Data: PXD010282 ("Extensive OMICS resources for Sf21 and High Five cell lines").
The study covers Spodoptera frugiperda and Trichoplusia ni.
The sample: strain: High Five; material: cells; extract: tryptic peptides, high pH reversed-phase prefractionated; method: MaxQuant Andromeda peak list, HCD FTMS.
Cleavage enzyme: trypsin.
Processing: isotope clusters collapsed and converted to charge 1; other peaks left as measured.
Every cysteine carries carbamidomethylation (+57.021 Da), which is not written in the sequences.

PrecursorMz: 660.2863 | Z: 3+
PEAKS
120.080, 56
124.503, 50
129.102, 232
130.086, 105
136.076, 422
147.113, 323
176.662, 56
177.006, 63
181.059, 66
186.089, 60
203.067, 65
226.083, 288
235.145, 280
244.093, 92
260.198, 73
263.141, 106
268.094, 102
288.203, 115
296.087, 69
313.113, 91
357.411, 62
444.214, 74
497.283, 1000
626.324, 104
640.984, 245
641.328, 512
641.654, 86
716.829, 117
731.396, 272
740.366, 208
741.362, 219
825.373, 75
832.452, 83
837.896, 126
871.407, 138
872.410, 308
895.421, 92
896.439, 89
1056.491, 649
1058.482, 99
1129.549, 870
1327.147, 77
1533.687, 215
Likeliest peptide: ENSDTDSTPHNFENMLK [90%]
Calculated mass: 1977.8374 Da | Error: -0.2 ppm | Bonds covered: 7 of 16 | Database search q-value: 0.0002 | From protein: Origin recognition complex subunit 5 (LOC113494459, A0A7E5VJY3) | Protein positions: 295-311 | Taxon: Trichoplusia ni | Measured neutral mass: 1977.837 Da
Fragment annotation: 120.08: imm. F | 129.10: y1-H2O | 130.09: y1-NH3 | 147.11: y1 | 226.08: b2-H2O | 244.09: b2 | 260.20: y2 | 313.11: b3-H2O | 716.83: y12²⁺ | 895.42: y7 | 1129.55: y9 | 1533.69: y13